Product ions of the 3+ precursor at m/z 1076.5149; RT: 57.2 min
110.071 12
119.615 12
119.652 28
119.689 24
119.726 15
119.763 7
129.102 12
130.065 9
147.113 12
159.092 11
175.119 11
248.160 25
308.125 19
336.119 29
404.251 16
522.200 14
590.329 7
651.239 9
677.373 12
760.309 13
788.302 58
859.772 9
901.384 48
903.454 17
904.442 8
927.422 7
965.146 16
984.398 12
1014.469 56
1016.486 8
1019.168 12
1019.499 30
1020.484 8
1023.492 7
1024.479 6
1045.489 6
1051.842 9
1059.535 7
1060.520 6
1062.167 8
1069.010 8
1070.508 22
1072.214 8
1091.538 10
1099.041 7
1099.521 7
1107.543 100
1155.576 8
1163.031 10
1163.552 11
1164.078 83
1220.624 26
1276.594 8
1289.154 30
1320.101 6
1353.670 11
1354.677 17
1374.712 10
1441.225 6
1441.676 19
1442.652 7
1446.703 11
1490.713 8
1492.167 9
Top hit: [Carbamidomethyl]-DYWEHILPASGRPNC[Carbamidomethyl]PSVSTPESWGVTK (60%); alternatively D[Carbamidomethyl]YWEHILPASGRPNC[Carbamidomethyl]PSVSTPESWGVTK (10%)
The site of the modification is ambiguous.
Observed mass: 3226.523 Da
Annotation under the best match: immonium H 110.071; y1-H2O 129.102; y1 147.113; immonium W 159.092; y2 248.160; a2 308.125; b2 336.119; y4 404.251; b3 522.200; y5 590.329; b4 651.239; y6 677.373; a5 760.309; b5 788.302; b6 901.384; y8 903.454; b15(2+) 927.422; b7 1014.469; y27(3+) 1019.168; y27(3+) isotope 1019.499; y19(2+) 1023.492; b18(2+) 1069.010; precursor-H2O(3+) 1070.508; y10 1091.538; y21(2+) 1107.543; y22-NH3(2+) 1155.576; b20(2+) 1163.031; y22(2+) 1164.078; y23(2+) 1220.624; y24(2+) 1289.154; y25(2+) 1353.670; y26(2+) 1446.703

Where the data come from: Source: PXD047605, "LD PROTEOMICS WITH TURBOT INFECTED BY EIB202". Origin (species): Scophthalmus maximus. Conditions of this sample: material: liver lipid droplets; time: 48 hours post-injection; treatment: PBS injection (control). Enzyme used for proteolysis: trypsin. MS/MS on Q Exactive HF, fragmentation by HCD.